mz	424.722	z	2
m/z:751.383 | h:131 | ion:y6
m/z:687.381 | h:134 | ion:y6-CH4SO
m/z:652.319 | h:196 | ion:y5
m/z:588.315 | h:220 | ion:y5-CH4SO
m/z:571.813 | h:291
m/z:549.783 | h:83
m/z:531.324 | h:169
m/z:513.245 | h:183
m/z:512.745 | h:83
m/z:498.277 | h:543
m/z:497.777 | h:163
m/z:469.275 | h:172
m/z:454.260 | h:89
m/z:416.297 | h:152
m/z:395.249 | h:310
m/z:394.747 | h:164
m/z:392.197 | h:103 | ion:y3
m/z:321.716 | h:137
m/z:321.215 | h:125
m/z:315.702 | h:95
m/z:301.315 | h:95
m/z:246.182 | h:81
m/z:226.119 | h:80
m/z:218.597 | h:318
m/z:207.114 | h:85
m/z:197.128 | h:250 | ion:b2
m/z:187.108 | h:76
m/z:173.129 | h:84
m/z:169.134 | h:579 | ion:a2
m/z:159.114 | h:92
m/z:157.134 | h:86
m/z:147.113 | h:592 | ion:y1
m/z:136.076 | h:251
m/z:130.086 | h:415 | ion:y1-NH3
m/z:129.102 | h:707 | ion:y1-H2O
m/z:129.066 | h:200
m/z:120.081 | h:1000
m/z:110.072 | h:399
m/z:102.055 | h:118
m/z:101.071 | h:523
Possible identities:
1. PVLM(ox)MNK	95%
Modifications: oxidation on M4 | Elemental formula: C36H65N9O10S2 | Calculated mass: 847.4296 Da | Intensity explained: 35% | Bond coverage: 4 of 6 | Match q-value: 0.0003 | Protein: Elongation factor 2 (Eef2, P58252) | Residues: 153-159 | Measured neutral mass: 847.429 Da | Stretches of unproven order: L3-M4, M5-N6

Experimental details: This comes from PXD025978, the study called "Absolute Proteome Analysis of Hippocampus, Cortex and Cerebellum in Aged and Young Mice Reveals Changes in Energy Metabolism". The material is from Mus musculus. Conditions of this sample: strain: C57BL/10J; extract: SDS lysate, MED FASP LysC and trypsin digest. Proteolytic enzyme: trypsin. Acquisition: HCD on Q Exactive HF.